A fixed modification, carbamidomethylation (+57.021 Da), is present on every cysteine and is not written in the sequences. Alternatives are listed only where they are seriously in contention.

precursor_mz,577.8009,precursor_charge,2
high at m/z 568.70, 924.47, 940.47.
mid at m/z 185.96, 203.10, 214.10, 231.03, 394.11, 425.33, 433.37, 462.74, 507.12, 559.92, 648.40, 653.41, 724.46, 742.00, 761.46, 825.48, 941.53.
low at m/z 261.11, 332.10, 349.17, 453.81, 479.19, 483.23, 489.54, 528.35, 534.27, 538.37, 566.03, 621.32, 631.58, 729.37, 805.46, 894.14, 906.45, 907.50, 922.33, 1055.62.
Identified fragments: 261.11 y2; 332.10 y3; 433.37 y4; 534.27 y5; 648.40 y6; 761.46 y7; 924.47 y8; 462.74 y8^2; 1055.62 y9; 528.35 y9^2; 231.03 b2; 394.11 b3; 507.12 b4; 621.32 b5; 906.45 y8-H2O; 907.50 y8-NH3; 214.10 b2-NH3; 805.46 b7-H2O; 203.10 a2; 479.19 a4; 568.70 prec-H2O^2
Matches:
- VMYLNTTANK - 99%
PTMs: none | Precursor mass error: +6.1 ppm | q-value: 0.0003 | Neutral mass: 1153.587 Da | Order not fixed by the main ion series: N9-K10

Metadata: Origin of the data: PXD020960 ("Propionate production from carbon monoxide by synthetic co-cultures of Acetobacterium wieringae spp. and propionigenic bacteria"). Organisms in this study: Acetobacterium wieringae and Anaerotignum neopropionicum DSM 3847. Conditions of this sample: strain: Acetobacterium wieringae strain JM + Anaerotignum neopropionicum DSM 3847; material: cell pellet; treatment: carbon monoxide with 20 mM acetate; medium: basal medium with 1 mM formate, 0.1 g/L yeast extract, 20 mM acetate, CO/N2/CO2 (50:30:20) headspace; time: day 4; extract: SDS lysate, in-gel trypsin digest; fraction: gel slice 1. Digestion protease: trypsin. Instrument = LTQ Orbitrap; fragmentation = CID. MS2 resolution: low (0.5 m/z tolerance).